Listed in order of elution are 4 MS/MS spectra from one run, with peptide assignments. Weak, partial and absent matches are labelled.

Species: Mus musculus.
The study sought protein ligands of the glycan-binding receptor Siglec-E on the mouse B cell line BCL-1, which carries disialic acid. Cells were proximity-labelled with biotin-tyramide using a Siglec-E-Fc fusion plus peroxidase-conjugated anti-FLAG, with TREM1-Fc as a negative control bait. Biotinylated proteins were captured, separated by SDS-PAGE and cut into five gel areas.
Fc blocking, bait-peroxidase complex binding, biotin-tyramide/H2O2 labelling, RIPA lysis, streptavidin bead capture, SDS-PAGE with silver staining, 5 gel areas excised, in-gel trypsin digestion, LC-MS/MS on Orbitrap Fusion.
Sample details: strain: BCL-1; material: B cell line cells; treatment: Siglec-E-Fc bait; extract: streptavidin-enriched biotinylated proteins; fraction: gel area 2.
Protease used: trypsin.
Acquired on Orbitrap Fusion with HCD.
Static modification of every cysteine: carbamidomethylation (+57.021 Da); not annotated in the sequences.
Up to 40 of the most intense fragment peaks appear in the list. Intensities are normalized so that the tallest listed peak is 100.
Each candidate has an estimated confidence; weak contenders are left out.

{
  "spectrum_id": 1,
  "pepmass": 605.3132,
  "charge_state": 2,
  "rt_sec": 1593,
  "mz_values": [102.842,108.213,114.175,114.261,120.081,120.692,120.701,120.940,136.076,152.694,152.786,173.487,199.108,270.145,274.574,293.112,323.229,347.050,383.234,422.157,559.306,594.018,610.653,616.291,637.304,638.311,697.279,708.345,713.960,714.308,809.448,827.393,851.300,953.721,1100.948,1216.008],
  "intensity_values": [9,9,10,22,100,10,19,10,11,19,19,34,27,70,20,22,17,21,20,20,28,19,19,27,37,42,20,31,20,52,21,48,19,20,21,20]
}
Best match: (fo)-AVAILCNHQR
Confidence: very low, 30%
Alternatives: anything else (medium, 70%)
Neutral mass: 1208.612 Da
Assignments:
- b2, 199.11
- b3, 270.15
- b4, 383.23
- y5-NH3, 697.28
- y5, 714.31
- y6, 827.39

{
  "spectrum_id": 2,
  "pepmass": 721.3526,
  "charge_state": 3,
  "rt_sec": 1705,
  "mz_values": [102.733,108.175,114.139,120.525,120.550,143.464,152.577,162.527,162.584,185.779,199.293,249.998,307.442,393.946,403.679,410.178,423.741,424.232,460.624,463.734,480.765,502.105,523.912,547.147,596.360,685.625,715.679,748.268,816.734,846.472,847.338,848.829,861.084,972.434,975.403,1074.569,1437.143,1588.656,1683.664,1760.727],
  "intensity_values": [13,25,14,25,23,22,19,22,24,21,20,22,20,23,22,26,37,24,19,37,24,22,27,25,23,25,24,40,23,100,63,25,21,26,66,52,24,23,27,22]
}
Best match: SRGDCDGVQINNPVT(fo)FQVK
Confidence: very low, 35%
Alternatives: anything else (medium, 65%)
Neutral mass: 2161.036 Da
Assignments:
- y7 2+, 423.74
- y8 2+, 480.77
- precursor-NH3 3+, 715.68
- b7, 748.27
- y7, 846.47
- b8, 847.34
- b9, 975.40
- y9, 1074.57

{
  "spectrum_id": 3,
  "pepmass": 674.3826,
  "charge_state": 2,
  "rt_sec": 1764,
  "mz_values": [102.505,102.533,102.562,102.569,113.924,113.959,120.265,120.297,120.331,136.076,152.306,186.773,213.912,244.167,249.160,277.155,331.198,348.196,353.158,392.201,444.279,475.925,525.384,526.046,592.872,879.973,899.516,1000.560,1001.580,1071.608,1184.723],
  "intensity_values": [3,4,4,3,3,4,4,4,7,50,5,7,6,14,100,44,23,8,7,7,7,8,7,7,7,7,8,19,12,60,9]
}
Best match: YLATS(fo)QVLLSPK
Confidence: medium, 80%
Alternatives: anything else (very low, 20%)
Neutral mass: 1346.751 Da
Assignments:
- imm(Y), 136.08
- y2, 244.17
- a2, 249.16
- b2, 277.16
- y3, 331.20
- b3, 348.20
- y4, 444.28
- y8, 899.52
- y9, 1000.56
- y10, 1071.61

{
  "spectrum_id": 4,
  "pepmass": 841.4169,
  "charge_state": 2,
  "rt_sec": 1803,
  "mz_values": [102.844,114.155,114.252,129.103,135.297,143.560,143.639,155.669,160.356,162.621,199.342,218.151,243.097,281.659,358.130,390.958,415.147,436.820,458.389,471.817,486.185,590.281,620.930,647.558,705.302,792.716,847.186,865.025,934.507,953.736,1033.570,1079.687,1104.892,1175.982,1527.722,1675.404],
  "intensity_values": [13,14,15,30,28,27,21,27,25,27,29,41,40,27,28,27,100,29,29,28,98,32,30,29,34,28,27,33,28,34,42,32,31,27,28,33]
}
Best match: (fo)-DVDGAYMTKVDLQAK
Confidence: low, 40%
Alternatives: anything else (low, 60%)
Neutral mass: 1680.819 Da
Assignments:
- y1-H2O, 129.10
- y2, 218.15
- b2, 243.10
- b3, 358.13
- b4, 415.15
- b5, 486.19
- y9, 1033.57